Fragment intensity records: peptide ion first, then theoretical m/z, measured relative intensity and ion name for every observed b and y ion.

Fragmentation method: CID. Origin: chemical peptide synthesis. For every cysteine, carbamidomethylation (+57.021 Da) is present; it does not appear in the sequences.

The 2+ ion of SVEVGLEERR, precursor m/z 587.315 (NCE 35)
175.119	20	y1
187.108	18	b2
316.150	27	b3
331.220	70	y2
351.698	5	y5^2+
380.209	12	y6^2+
415.219	8	b4
429.743	100	y7^2+
460.263	36	y3
472.240	7	b5
494.265	18	y8^2+
500.259	3	b9^2+
543.799	6	y9^2+
589.305	1	y4
702.389	7	y5
714.367	9	b7
759.411	21	y6
843.409	15	b8
858.479	7	y7
987.522	5	y8
999.511	32	b9

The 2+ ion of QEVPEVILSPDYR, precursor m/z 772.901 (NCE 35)
258.108	5	b2
338.182	1	y2
357.177	4	b3
432.235	2	y7^2+
454.230	18	b4
481.769	2	y8^2+
546.290	18	y9^2+
550.262	57	y4
583.272	6	b5
594.817	56	y10^2+
637.294	100	y5
644.351	16	y11^2+
682.341	10	b6
708.872	8	y12^2+
750.378	72	y6
795.425	4	b7
863.462	49	y7
908.509	1	b8
962.531	5	y8
995.541	4	b9
1091.573	52	y9
1092.594	16	b10
1188.626	4	y10
1207.620	2	b11
1287.694	7	y11
1370.684	3	b12
1416.737	5	y12

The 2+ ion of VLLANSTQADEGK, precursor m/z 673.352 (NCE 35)
204.134	5	y2
213.160	21	b2
326.244	25	b3
333.177	12	y3
397.281	19	b4
418.193	1	y8^2+
448.204	23	y4
475.215	5	y9^2+
510.733	2	y10^2+
511.324	13	b5
519.241	30	y5
567.275	99	y11^2+
598.356	8	b6
623.817	16	y12^2+
647.299	31	y6
699.404	3	b7
748.347	42	y7
827.462	9	b8
835.379	52	y8
898.499	10	b9
949.422	100	y9
1013.526	14	b10
1020.459	85	y10
1133.543	62	y11
1142.569	14	b11
1199.590	2	b12
1246.627	1	y12

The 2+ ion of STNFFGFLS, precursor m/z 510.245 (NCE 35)
189.087	29	b2
219.134	4	y2
303.130	9	b3
366.202	8	y3
423.224	48	y4
450.198	59	b4
570.292	54	y5
597.267	33	b5
654.288	13	b6
717.361	25	y6
801.357	13	b7
831.404	100	y7
914.441	3	b8
932.451	1	y8

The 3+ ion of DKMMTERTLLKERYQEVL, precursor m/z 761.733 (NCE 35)
231.170	1	y2
244.129	3	b2
304.133	1	b5^2+
360.213	1	y3
375.170	6	b3
404.222	1	y6^2+
446.704	1	b7^2+
488.271	2	y4
497.228	1	b8^2+
506.210	3	b4
532.790	3	y8^2+
553.770	7	b9^2+
589.332	3	y9^2+
607.258	2	b5
610.312	8	b10^2+
645.874	3	y10^2+
651.335	4	y5
674.360	15	b11^2+
696.398	7	y11^2+
736.300	3	b6
738.881	7	b12^2+
774.449	6	y12^2+
807.436	7	y6
816.932	4	b13^2+
838.970	5	y13^2+
889.494	51	y14^2+
892.402	2	b7
898.463	9	b14^2+
936.479	13	y7
955.014	95	y15^2+
962.493	21	b15^2+
993.449	2	b8
1020.534	100	y16^2+
1027.014	63	b16^2+
1064.573	9	y8
1076.548	31	b17^2+
1084.582	1	y17^2+
1106.533	3	b9
1177.658	6	y9
1219.617	3	b10
1290.742	1	y10
1347.712	1	b11
1391.789	1	y11
1476.755	1	b12
1909.021	1	y15

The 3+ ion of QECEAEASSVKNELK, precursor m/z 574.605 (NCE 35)
195.123	1	y3^2+
252.145	1	y4^2+
258.108	5	b2
260.197	31	y2
316.192	2	y5^2+
365.727	2	y6^2+
389.239	1	y3
409.243	9	y7^2+
418.139	2	b3
452.759	15	y8^2+
488.277	97	y9^2+
503.282	5	y4
547.182	2	b4
552.798	38	y10^2+
588.317	100	y11^2+
610.267	1	b11^2+
618.219	1	b5
631.377	7	y5
652.838	72	y12^2+
667.288	17	b12^2+
730.446	13	y6
731.809	13	b13^2+
732.854	70	y13^2+
747.261	3	b6
788.351	6	b14^2+
797.375	6	y14^2+
817.478	3	y7
818.299	2	b7
904.510	2	y8
905.331	1	b8
975.547	2	y9
992.363	1	b9
1091.431	1	b10

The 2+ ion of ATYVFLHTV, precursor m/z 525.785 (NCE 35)
173.092	11	b2
219.134	11	y2
235.142	5	y4^2+
336.155	15	b3
356.193	30	y3
358.211	1	y6^2+
416.721	4	b7^2+
435.224	46	b4
439.742	57	y7^2+
467.245	13	b8^2+
469.277	35	y4
490.266	5	y8^2+
582.292	21	b5
616.345	100	y5
695.376	19	b6
715.414	44	y6
832.435	25	b7
878.477	54	y7
933.483	9	b8
979.525	1	y8

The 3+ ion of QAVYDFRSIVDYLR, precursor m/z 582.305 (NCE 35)
175.119	2	y1
200.103	1	b2
226.137	1	y3^2+
288.203	1	y2
299.171	3	b3
333.184	6	y5^2+
389.727	1	y6^2+
433.243	1	y7^2+
451.266	26	y3
462.235	1	b4
511.293	8	y8^2+
540.777	3	b9^2+
566.293	18	y4
584.827	100	y9^2+
590.311	1	b10^2+
642.341	35	y10^2+
647.825	1	b11^2+
665.362	39	y5
723.872	48	y11^2+
724.330	48	b6
729.357	1	b12^2+
773.407	28	y12^2+
778.446	2	y6
808.925	3	y13^2+
865.478	11	y7
880.431	1	b7
967.463	1	b8
1080.547	1	b9

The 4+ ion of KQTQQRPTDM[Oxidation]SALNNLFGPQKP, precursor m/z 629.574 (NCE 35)
235.142	1	y4^2+
244.166	4	y2
257.161	1	b2
257.480	1	b6^3+
289.831	1	b7^3+
323.514	1	b8^3+
337.187	6	y6^2+
358.208	1	b3
372.224	1	y3
434.243	2	b7^2+
463.558	3	b12^3+
469.277	6	y4
486.267	2	b4
501.252	5	b13^3+
507.772	3	y9^2+
526.298	21	y5
539.267	5	b14^3+
542.281	4	b9^2+
564.314	8	y10^2+
577.281	35	b15^3+
599.833	18	y11^2+
614.326	8	b5
634.656	1	y17^3+
643.349	2	y12^2+
659.314	3	b11^2+
663.999	13	b17^3+
673.367	48	y6
677.342	7	y18^3+
683.006	13	b18^3+
694.833	6	b12^2+
715.357	4	b19^3+
751.375	8	b13^2+
753.711	5	y20^3+
758.043	27	b20^3+
770.427	3	b6
774.380	4	y14^2+
786.451	6	y7
796.397	6	y21^3+
800.741	100	b21^3+
808.396	4	b14^2+
865.418	41	b15^2+
867.480	4	b7
873.430	1	y16^2+
900.494	4	y8
921.960	24	b16^2+
951.481	1	y17^2+
968.527	1	b8
995.494	9	b17^2+
1014.537	1	y9
1015.510	2	y18^2+
1024.005	9	b18^2+
1072.531	1	b19^2+
1079.539	2	y19^2+
1083.554	1	b9
1127.621	2	y10
1136.561	4	b20^2+
1198.658	1	y11
1230.590	1	b10

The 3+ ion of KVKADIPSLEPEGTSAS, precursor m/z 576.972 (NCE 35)
177.087	1	y2
214.155	1	b4^2+
228.171	1	b2
264.119	2	y3
328.211	3	b6^2+
356.266	1	b3
365.167	1	y4
376.737	3	b7^2+
420.253	4	b8^2+
422.188	1	y5
427.303	2	b4
476.795	14	b9^2+
541.316	100	b10^2+
542.330	21	b5
551.231	1	y6
589.843	1	b11^2+
648.284	25	y7
654.364	7	b12^2+
655.414	8	b6
682.875	4	b13^2+
733.398	24	b14^2+
751.373	1	y15^2+
752.466	1	b7
776.914	50	b15^2+
777.326	50	y8
800.907	7	y16^2+
812.433	49	b16^2+
839.499	1	b8
890.410	1	y9
952.583	1	b9
977.442	1	y10
1074.495	2	y11
1081.625	2	b10

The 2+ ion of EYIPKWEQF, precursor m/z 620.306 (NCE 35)
293.113	18	b2
294.145	9	y2
316.176	4	b5^2+
369.184	6	y5^2+
406.197	15	b3
409.216	8	b6^2+
417.711	19	y6^2+
423.187	3	y3
474.253	14	y7^2+
503.250	11	b4
555.785	13	y8^2+
609.267	8	y4
737.362	5	y5
817.424	8	b6
834.414	100	y6
946.467	11	b7
947.499	14	y7
1074.526	12	b8
1110.562	2	y8

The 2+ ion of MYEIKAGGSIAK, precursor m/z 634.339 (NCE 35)
218.150	5	y2
266.658	1	y6^2+
295.111	29	b2
302.177	1	y7^2+
331.234	2	y3
366.224	3	y8^2+
397.199	1	b7^2+
418.266	2	y4
422.766	6	y9^2+
424.154	70	b3
469.226	2	b9^2+
475.287	7	y5
487.287	22	y10^2+
525.768	1	b10^2+
532.309	41	y6
537.238	17	b4
561.287	1	b11^2+
568.819	39	y11^2+
603.346	100	y7
665.333	4	b5
731.441	84	y8
736.370	19	b6
793.391	4	b7
844.525	60	y9
850.413	2	b8
937.445	5	b9
973.568	38	y10
1050.529	7	b10
1121.566	13	b11
1136.631	7	y11

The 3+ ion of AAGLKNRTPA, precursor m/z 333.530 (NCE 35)
143.081	6	b2
187.108	1	y2
200.103	1	b3
221.145	1	b5^2+
279.653	1	y5^2+
288.155	1	y3
313.187	1	b4
343.701	1	y6^2+
356.217	1	b7^2+
400.243	1	y7^2+
406.741	1	b8^2+
428.754	100	y8^2+
441.282	1	b5
444.257	1	y4
455.267	1	b9^2+
464.272	14	y9^2+
555.325	1	b6
558.299	1	y5
686.394	1	y6